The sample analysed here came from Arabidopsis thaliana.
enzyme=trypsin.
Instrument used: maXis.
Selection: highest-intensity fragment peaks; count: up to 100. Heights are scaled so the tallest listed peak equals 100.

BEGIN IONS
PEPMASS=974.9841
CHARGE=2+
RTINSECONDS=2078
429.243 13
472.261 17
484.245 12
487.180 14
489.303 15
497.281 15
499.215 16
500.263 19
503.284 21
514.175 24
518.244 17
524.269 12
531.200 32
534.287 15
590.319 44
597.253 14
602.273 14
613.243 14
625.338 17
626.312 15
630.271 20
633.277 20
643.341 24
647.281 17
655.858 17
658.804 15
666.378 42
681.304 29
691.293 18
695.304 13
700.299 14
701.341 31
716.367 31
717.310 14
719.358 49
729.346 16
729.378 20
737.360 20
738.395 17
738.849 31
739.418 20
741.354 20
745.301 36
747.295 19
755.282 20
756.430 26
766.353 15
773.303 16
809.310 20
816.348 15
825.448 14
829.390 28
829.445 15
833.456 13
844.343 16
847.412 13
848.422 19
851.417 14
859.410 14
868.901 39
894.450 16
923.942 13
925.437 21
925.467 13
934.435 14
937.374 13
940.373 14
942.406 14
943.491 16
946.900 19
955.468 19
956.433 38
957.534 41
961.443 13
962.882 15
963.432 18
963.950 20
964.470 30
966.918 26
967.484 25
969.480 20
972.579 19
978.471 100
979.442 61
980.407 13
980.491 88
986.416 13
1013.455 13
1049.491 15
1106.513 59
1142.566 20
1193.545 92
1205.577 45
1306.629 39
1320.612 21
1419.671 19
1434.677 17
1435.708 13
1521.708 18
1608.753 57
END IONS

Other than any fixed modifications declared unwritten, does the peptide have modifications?
Yes, it carries carbamidomethylation on C9.

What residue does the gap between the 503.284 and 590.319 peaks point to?
The match is serine (S): gap 87.035, residue mass 87.032.

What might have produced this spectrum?
VLQSSQLSC(cam)VQESDLQK
ID confidence: high, 99%

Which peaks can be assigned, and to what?
b5-H2O 497.281; y4 503.284; y5 590.319; b6-H2O 625.338; b6-NH3 626.312; b6 643.341; y6-H2O 701.341; y6 719.358; b7 756.430; b8-H2O 825.448; y7-H2O 829.390; y7 847.412; y15++ 868.901; y16++ 925.437; y9 1106.513; y10 1193.545; y11 1306.629; y12 1434.677; y13 1521.708; y14 1608.753

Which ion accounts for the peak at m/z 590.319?
Peak m/z 590.319 -> y5: the last 5 residues (SDLQK), charge 1+.

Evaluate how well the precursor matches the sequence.
By calculation the m/z is 974.9859, which means an error of -1.8 ppm.

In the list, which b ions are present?
b6 and b7.